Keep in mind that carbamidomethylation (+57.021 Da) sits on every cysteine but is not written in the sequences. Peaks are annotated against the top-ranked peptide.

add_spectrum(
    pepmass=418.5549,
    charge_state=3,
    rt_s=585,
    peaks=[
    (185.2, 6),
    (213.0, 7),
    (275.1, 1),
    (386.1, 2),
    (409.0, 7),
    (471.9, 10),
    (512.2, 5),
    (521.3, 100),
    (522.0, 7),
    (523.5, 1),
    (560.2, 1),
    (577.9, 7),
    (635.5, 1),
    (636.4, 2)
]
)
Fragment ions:
471.9	y9^2
521.3	y10^2 +V
577.9	y11^2 +I
512.2	y10-H2O^2
185.2	a2
Assignment: VIVTADHGNAEK [probable, 90%]
Monoisotopic mass: 1252.6412 Da
Precursor mass error: +1.4 ppm
Measured neutral mass: 1252.643 Da
Order not shown by the fragments: T4-K12

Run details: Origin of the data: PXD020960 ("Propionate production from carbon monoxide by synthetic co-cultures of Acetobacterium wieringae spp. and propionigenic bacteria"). The study covers Acetobacterium wieringae and Anaerotignum neopropionicum DSM 3847. Recorded for this sample: strain: Acetobacterium wieringae strain JM + Anaerotignum neopropionicum DSM 3847; material: cell pellet; treatment: carbon monoxide with 20 mM acetate; medium: basal medium with 1 mM formate, 0.1 g/L yeast extract, 20 mM acetate, CO/N2/CO2 (50:30:20) headspace; time: day 4; extract: SDS lysate, in-gel trypsin digest; fraction: gel slice 2. Enzyme: trypsin. Spectra were recorded on LTQ Orbitrap using CID fragmentation. Fragment masses are of low resolution, good to about 0.5 m/z.